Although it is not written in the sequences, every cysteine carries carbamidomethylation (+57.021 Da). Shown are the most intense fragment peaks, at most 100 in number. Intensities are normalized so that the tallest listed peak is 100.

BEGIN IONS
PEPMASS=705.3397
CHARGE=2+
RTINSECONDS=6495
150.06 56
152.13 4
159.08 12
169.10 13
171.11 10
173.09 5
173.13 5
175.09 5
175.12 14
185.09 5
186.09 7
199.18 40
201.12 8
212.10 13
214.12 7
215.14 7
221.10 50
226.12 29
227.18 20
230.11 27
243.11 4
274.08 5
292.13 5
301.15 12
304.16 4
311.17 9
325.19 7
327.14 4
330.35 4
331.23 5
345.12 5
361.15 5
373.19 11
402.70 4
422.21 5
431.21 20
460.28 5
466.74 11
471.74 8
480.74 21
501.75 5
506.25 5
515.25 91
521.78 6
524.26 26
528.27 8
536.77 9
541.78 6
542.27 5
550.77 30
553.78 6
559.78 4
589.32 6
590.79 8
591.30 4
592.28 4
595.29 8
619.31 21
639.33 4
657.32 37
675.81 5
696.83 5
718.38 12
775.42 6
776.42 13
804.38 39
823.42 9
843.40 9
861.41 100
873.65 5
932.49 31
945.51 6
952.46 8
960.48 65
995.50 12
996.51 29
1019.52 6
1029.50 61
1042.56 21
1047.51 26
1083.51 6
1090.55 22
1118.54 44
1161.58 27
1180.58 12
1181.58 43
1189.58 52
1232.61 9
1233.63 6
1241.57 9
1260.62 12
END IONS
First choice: RLEEEFGVSAAAM
ID confidence: secure
Not ruled out: none
Error: -0.6 ppm; Cleavages seen: 9 of 12; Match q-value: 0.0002; Protein match: Large ribosomal subunit protein bL12 (rplL, P0A466); Residues: 27-39; Neutral mass: 1408.665 Da; Peptide ends: one end was not made by the enzyme; Residues whose order the peaks leave open: R1-E4
Peak annotations: 150.06 [y1+], 159.08 [internal-SA], 212.10 [internal-SAA-H2O], 214.12 [internal-AAA], 221.10 [y2+], 230.11 [internal-SAA], 292.13 [y3+], 301.15 [internal-SAAA], 402.70 [b6++], 422.21 [b7-H2O++], 431.21 [b7++], 471.74 [b8-H2O++], 480.74 [b8++], 515.25 [b9-H2O++], 524.26 [b9++], 528.27 [b4+], 550.77 [b10-H2O++], 559.78 [b10++], 595.29 [b11++], 657.32 [b5+], 696.83 [prec-NH3++], 804.38 [b6+], 843.40 [b7-H2O+], 861.41 [b7+], 932.49 [a8+], 960.48 [b8+], 1019.52 [a9+], 1029.50 [b9-H2O+], 1047.51 [b9+], 1090.55 [a10+], 1118.54 [b10+], 1161.58 [a11+], 1189.58 [b11+], 1260.62 [b12+]

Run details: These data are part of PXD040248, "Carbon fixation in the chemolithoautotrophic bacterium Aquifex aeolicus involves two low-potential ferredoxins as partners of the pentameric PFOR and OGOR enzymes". Sample source (organism): Aquifex aeolicus. Sample conditions: strain: VF5; material: cells; medium: SME mineral medium with thiosulfate under H2/CO2; time: late exponential phase; extract: total protein extract (5% SDS), S-Trap digestion. The proteins were cleaved with trypsin. The spectra come from Q Exactive, and fragmentation was by HCD.